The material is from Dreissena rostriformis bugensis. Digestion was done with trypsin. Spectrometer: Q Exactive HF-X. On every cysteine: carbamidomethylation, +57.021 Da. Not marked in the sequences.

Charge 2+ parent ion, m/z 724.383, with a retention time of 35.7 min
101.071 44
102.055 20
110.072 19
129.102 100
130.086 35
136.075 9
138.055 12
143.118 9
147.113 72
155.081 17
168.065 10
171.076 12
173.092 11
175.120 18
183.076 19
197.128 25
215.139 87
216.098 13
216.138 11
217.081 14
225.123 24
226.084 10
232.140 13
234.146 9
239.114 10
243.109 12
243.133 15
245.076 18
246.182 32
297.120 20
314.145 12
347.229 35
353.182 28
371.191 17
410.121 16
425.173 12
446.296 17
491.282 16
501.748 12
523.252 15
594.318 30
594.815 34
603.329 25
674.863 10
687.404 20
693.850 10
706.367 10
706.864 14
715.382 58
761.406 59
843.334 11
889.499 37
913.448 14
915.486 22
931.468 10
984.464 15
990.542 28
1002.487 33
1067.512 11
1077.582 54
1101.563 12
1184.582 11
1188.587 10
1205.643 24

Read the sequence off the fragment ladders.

Taking the precursor at m/z 724.383 with its charge of 2+, we get a neutral mass of 1446.751 Da.

y series from the C-terminal end, starting value H2O + H+ (19.018):
y1 147.113: +128.095 = K
y2 246.182: +99.069 = V
y3 347.229: +101.047 = T
y4 446.296: +99.067 = V
y(n) 761.406: +315.110 = a mass that would fit E + W
y(n) 889.499: +128.093 = K
y(n) 990.542: +101.043 = T
y(n) 1077.582: +87.040 = S
y(n) 1205.643: +128.061 = Q
MH+ exceeds the last y ion by 242.12, corresponding to a mass that would fit E + L/I, or N + Q

In the b series, reading runs from the N-terminus and begins at a proton (1.007):
b2 243.133: +242.126 = a mass that would fit E + L/I, or K + N
b3 371.191: +128.058 = Q
b(n) 1002.487: +631.296 = unidentified residues
b(n) 1101.563: +99.076 = V
MH+ - H2O - last b ion: 328.19 = unidentified residues

Putting the steps together: [gap 242.126]QSTK[gap 315.110]VTVK. This is not a full sequence.

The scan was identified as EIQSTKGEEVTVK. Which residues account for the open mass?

242.126 Da is EI, whose residues add up to 242.127.
315.110 Da is GEE, whose residues add up to 315.107.
Peptide mass: 1446.757 Da (calculated).

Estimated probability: 99%
Peak labels: 129.10 y1-H2O+ | 215.14 a2+ | 147.11 y1+ | 761.41 y7+ | 715.38 prec-H2O++ | 1077.58 y10+ | 101.07 Imm-Q | 889.50 y8+ | 130.09 y1-NH3+ | 347.23 y3+ | 594.82 y11-NH3++ | 1002.49 b9+ | 246.18 y2+ | 594.32 y11-H2O++ | 990.54 y9+ | 353.18 b3-H2O+ | 603.33 y11++ | 225.12 b2-H2O+ | 1205.64 y11+ | 102.06 a1+ | 371.19 b3+ | 446.30 y4+ | 984.46 b9-H2O+ | 243.13 b2+ | 216.10 internal QS | 501.75 b9++ | 1101.56 b10+ | 1184.58 b11-H2O+ | 1188.59 y11-NH3+